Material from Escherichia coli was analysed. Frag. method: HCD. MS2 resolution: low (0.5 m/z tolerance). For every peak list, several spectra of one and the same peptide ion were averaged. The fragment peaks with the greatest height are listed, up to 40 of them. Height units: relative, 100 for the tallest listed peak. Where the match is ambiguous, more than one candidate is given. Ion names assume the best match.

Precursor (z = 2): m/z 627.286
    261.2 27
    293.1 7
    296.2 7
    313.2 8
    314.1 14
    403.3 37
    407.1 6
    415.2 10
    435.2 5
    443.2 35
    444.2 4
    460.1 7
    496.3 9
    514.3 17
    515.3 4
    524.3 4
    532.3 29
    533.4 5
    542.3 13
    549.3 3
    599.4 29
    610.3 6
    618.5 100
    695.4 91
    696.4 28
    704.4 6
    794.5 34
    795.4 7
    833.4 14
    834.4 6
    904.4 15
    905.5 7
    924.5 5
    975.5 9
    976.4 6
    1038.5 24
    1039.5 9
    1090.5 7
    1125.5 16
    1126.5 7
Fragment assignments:
mz,ion
261.2,y2
313.2,b3-H2O
314.1,b3-NH3
403.3,y4
443.2,b4-NH3
444.2,b4-NH3 13C
460.1,b4
514.3,y5-H2O
532.3,y5
533.4,y5 13C
542.3,b5-NH3
618.5,parent-H2O^2
695.4,y6
696.4,y6 13C
704.4,b6-H2O
794.5,y7
795.4,y7 13C
833.4,b7-H2O
904.4,b8-H2O
975.5,b9-H2O
1038.5,y9
1039.5,y9 13C
1090.5,b10-NH3
1125.5,y10
1126.5,y10 13C
Proposed peptide: QSDEVYEAANK
Reliability: secure, 99%
Competing matches: -
Monoisotopic mass: 1252.5572 Da; Intensity explained: 83%; From protein: D-methionine-binding lipoprotein MetQ (metQ, P28635); Protein positions: 251-261; Organism: Escherichia coli; Residues the ladder does not order: D3-E4, N10-K11